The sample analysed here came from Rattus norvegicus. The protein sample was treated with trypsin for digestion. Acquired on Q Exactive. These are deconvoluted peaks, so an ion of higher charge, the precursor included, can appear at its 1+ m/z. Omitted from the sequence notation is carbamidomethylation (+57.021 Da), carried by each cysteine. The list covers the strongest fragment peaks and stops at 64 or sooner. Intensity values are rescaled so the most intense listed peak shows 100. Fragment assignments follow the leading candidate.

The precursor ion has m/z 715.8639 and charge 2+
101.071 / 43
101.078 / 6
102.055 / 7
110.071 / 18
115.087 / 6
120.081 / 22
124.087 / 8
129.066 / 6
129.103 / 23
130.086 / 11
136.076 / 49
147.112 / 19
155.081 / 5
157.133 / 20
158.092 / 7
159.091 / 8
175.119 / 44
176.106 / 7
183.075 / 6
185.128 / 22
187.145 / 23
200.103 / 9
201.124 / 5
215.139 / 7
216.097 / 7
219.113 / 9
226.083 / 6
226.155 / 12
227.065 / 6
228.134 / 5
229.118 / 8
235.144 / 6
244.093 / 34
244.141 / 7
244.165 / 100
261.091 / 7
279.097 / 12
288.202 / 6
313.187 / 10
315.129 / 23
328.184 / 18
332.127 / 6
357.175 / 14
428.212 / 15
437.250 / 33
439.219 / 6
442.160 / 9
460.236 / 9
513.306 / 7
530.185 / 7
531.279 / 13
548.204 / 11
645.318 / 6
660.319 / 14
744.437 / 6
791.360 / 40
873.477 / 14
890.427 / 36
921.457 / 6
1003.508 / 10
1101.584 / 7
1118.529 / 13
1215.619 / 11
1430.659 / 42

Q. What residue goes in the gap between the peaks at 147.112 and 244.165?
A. The peaks are 97.053 apart, matching proline (P) with residue mass 97.053.

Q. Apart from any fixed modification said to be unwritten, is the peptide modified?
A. No, there is none to report.

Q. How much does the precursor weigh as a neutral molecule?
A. The m/z less the proton mass (1.00728), all multiplied by 2, is 1429.713 Da.

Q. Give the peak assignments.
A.
  101.07 imm. Q
  102.06 imm. E
  129.10 y1-H2O
  130.09 y1-NH3
  147.11 y1
  157.13 a2
  185.13 b2
  226.16 y2-H2O
  244.17 y2
  313.19 b3
  315.13 int AQD
  328.18 int DLV
  332.13 int MEA
  357.18 int QDL
  428.21 b4
  460.24 y4
  531.28 y5
  660.32 y6
  791.36 y7
  890.43 y8
  1003.51 y9
  1118.53 y10

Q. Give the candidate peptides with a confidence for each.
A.
- LAQDLVMEATDPK (very strong)

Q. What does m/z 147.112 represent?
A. Peak at m/z 147.112, assigned y1: the last residue (K), charge 1+.

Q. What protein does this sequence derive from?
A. Dystonin (Dst, A0A8I5ZQD4), residues 5217 to 5229 (shared; other genes: 1).